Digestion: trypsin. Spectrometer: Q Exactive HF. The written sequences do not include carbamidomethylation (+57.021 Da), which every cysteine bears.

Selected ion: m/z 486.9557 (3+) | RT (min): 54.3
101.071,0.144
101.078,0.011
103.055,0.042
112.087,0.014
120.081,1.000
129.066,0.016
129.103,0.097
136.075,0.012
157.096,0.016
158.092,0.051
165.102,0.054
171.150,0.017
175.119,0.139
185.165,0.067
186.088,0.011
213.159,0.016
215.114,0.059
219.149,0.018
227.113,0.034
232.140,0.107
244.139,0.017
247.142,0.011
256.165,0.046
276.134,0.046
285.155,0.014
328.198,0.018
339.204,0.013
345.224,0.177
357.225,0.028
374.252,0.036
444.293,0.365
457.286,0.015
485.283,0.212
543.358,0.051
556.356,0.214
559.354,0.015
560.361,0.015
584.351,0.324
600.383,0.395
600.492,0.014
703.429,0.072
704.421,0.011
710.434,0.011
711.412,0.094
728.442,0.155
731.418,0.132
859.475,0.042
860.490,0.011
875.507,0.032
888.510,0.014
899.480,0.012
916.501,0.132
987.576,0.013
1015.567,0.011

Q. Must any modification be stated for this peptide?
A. None to report.

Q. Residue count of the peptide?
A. Residues: 13.

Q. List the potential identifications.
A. SRIQVFQGVVIGR (prob. 99%)

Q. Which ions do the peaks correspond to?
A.
  175.12 y1 +R
  232.14 y2 +G
  345.22 y3 +I
  444.29 y4 +V
  543.36 y5 +V
  600.38 y6 +G
  728.44 y7 +Q
  875.51 y8 +F
  244.14 b2 +SR
  357.23 b3 +I
  485.28 b4 +Q
  584.35 b5 +V
  731.42 b6 +F
  859.48 b7 +Q
  916.50 b8 +G
  1015.57 b9 +V
  158.09 y1-NH3
  215.11 y2-NH3
  328.20 y3-NH3
  711.41 y7-NH3
  227.11 b2-NH3
  899.48 b8-NH3
  457.29 a4
  556.36 a5
  703.43 a6
  888.51 a8
  987.58 a9
  129.10 int. GV-CO
  157.10 int. GV
  185.17 int. VI-CO
  186.09 int. QG
  213.16 int. VI
  219.15 int. VF-CO
  247.14 int. VF
  256.17 int. GVV
  276.13 int. FQ
  285.16 int. QGV
  101.07 imm Q
  112.09 imm R-NH3
  120.08 imm F

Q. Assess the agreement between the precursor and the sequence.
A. Calculation gives m/z 486.9562, hence an error of -1.0 ppm.

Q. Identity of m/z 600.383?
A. m/z 600.383, ion y6, the last 6 residues (GVVIGR), charge 1+.

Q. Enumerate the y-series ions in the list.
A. y1, y2, y3, y4, y5, y6, y7 and y8.

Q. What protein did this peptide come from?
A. Large ribosomal subunit protein bL19 (rplS, A0A4Y3QT48, Microbacterium testaceum), residues 39 to 51; the same sequence is also encoded elsewhere (other genes: 1).